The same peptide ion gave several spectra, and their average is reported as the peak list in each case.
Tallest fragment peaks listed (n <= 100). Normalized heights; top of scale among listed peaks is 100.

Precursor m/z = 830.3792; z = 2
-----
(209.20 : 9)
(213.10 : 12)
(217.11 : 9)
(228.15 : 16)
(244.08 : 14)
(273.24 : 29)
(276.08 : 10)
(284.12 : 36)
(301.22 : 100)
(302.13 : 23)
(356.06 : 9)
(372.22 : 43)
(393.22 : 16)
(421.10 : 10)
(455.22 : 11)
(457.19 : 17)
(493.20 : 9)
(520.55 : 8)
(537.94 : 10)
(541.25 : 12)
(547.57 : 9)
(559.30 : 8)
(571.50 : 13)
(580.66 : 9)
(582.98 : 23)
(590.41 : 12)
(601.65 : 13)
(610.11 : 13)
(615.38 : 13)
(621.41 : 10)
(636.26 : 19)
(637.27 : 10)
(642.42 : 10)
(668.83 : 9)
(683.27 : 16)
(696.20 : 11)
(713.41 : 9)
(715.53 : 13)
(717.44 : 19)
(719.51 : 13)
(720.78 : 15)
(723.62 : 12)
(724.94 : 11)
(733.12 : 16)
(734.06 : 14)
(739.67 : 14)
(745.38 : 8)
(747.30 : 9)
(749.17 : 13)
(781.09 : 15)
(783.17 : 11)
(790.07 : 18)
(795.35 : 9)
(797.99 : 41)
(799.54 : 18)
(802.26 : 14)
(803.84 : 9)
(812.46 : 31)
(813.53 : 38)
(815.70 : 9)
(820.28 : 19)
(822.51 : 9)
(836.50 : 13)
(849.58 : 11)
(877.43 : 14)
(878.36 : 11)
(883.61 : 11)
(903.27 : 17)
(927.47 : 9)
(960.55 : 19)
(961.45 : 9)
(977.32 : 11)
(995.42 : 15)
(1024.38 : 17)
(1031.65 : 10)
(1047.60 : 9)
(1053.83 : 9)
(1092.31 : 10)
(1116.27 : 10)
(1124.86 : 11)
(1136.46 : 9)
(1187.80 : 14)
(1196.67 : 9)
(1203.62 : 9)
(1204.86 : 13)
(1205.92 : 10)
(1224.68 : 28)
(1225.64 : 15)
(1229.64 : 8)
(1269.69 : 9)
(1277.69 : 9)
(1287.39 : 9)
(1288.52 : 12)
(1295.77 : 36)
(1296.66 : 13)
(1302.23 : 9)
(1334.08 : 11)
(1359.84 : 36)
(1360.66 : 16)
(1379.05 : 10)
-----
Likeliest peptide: YHATYFGSYLYM(ox)K
Confidence in the match: very high, 99%
Not ruled out: none close
PTMs: oxidation on M12
Share of listed intensity explained: 25%
Bond coverage: 7 of 12
Protein match: Uncharacterized protein YfdI (yfdI, P76507)
Protein's organism: Escherichia coli
Order not fixed by the main ion series: Y1-H2, T4-Y5, Y9-L10, Y11-K13
Peak labels: 301.22 = b2, 372.22 = b3, 1359.84 = y11, 273.24 = a2, 820.28 = y6, 636.26 = b5, 457.19 = y3, 1024.38 = y8, 1360.66 = y11 isotope, 877.43 = y7, 1288.52 = y10, 455.22 = b4-H2O, 276.08 = y2-H2O, 637.27 = b5 isotope, 927.47 = b8, 1203.62 = b10

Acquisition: Species sampled: Escherichia coli. Peptide fragmentation: HCD. MS2 resolution: low (0.5 m/z tolerance).